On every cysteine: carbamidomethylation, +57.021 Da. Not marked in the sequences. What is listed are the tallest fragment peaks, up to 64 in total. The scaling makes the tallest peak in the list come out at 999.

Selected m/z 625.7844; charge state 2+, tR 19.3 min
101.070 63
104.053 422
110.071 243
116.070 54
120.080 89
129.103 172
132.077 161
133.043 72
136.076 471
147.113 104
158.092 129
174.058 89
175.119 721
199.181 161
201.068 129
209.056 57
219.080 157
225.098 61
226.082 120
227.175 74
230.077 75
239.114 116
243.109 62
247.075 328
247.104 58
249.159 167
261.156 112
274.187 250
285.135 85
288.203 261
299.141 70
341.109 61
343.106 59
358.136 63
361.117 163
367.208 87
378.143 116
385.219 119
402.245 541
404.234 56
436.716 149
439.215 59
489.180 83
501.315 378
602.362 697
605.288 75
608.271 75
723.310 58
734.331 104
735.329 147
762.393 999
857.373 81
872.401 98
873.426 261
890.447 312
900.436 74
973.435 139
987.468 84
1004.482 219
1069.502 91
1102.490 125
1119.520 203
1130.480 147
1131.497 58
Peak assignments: Q immonium 101.070, M immonium 104.053, C(cam) immonium 133.043, y1-17 158.092, y1 175.119, a2 219.080, int. DN 230.077, int. NQ 243.109, b2 247.075, y2 274.187, b3-18 343.106, int. DNQ 358.136, b3 361.117, y3-17 385.219, y3 402.245, b4 489.180, y4 501.315, y5 602.362, y6 762.393, y7-17 873.426, y7 890.447, y8-17 987.468, y9-17 1102.490, y9 1119.520
Assignment: MDNQCTVQVR
Probability: 99%
Other contenders: n/a
Modified residues: only the fixed ones
Calculated mass: 1249.5543 Da
Precursor error: -0.1 ppm
Share of listed intensity explained: 57%
Backbone bonds with an ion: 9 of 9
Precursor neutral mass: 1249.554 Da
Residues the ladder does not order: none

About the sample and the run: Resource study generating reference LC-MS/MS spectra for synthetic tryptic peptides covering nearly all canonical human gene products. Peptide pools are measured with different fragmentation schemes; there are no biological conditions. The sample: run type: standard. MS/MS fragmentation: HCD. The peptides are synthetic standards.